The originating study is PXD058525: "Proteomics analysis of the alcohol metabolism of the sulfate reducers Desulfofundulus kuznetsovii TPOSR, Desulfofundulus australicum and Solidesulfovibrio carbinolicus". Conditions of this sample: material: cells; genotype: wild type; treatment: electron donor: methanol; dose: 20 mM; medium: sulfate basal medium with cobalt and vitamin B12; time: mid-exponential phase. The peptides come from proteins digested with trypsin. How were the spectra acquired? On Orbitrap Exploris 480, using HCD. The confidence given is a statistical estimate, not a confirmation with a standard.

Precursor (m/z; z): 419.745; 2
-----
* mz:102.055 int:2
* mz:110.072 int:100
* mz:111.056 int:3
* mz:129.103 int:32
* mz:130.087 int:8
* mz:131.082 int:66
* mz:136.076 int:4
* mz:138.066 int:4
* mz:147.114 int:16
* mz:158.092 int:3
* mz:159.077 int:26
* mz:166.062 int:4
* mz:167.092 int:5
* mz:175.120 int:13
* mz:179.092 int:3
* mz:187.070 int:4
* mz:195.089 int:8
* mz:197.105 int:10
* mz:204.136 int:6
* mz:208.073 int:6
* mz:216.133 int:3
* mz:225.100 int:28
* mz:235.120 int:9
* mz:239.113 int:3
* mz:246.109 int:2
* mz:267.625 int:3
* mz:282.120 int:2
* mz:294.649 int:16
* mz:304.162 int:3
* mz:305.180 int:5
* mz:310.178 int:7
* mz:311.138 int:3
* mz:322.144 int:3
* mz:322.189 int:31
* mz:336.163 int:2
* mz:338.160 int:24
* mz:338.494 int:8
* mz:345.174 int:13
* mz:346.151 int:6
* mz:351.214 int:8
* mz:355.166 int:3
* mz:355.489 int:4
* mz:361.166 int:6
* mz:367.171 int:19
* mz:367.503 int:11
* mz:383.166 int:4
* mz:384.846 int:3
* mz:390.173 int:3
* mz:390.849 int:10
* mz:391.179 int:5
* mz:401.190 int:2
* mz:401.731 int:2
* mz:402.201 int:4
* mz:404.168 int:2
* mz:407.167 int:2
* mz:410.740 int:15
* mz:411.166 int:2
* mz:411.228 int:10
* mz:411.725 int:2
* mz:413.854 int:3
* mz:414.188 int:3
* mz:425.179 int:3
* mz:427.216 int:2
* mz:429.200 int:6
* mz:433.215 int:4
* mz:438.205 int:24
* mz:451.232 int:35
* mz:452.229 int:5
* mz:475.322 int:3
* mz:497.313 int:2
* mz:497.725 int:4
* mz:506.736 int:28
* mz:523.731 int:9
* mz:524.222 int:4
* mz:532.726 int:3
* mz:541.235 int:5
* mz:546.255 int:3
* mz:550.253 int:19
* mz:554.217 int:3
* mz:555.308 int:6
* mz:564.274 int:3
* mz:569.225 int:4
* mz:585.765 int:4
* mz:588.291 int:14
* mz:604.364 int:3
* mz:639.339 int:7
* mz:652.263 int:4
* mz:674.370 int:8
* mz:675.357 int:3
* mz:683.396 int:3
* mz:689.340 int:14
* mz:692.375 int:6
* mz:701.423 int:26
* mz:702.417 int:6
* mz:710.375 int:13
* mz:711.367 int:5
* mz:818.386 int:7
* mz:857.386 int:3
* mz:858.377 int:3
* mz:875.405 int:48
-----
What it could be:
- HPELSKK (prob. 60%)
- none of these (prob. 40%)
Measured neutral mass: 837.475 Da
Marked peaks:
* 102.055 = imm. E
* 110.072 = imm. H
* 129.103 = y1-H2O
* 130.087 = y1-NH3
* 147.114 = y1
* 235.120 = b2
* 336.163 = a3
* 346.151 = b3-H2O
* 351.214 = y6++
* 410.740 = prec-H2O++
* 411.228 = prec-NH3++
* 475.322 = y4
* 564.274 = b5
* 604.364 = y5
* 674.370 = b6-H2O
* 675.357 = b6-NH3
* 692.375 = b6
* 701.423 = y6